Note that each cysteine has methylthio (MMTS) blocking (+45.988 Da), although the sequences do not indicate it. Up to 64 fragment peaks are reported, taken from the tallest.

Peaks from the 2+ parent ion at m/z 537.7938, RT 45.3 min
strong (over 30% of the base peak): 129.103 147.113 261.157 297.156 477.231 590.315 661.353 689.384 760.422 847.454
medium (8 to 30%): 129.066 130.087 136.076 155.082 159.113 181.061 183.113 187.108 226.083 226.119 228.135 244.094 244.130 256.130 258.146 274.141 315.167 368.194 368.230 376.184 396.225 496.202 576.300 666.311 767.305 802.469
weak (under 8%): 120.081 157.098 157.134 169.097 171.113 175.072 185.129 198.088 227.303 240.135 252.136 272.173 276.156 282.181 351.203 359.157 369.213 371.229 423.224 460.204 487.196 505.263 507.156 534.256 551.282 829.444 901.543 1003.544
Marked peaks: y1 147.113, y2 261.157, y3 376.184, y4 477.231, y5 590.315, y6 661.353, y7 760.422, y8 847.454, y10 1003.544, b2 129.066, b3 228.135, b4 315.167, y1-H2O 129.103, y1-NH3 130.087, y2-NH3 244.130, y3-NH3 359.157, y4-NH3 460.204, y8-H2O 829.444, b4-H2O 297.156, b5-H2O 396.225, internal GV 157.098, internal AI-CO 157.134, internal VS-CO 159.113, internal VS-H2O 169.097, internal VA 171.113, internal AI 185.129, internal VS 187.108, internal SVA-H2O 240.135, internal SVA 258.146, internal SVAI 371.229
Possible identities: {"AGVSVAITDNK": 0.99}
Modifications: none | Elemental formula: C45H79N13O17 | Monoisotopic mass: 1073.5717 Da | Cleavages seen: 10 of 10 | Measured neutral mass: 1073.573 Da

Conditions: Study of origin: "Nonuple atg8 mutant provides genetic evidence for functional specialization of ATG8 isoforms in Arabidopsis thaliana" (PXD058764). Taxon: Arabidopsis thaliana. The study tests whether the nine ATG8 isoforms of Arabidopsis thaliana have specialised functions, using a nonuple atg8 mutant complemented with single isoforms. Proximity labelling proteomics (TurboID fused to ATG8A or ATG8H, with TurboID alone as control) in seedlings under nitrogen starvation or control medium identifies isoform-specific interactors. Recorded for this sample: strain: Col-0; material: seedlings, 7-day-old; extract: streptavidin pull-down of biotinylated proteins, on-bead trypsin digest. The proteins had been digested by trypsin. MS instrument: Orbitrap Exploris 480 | fragmentation: HCD.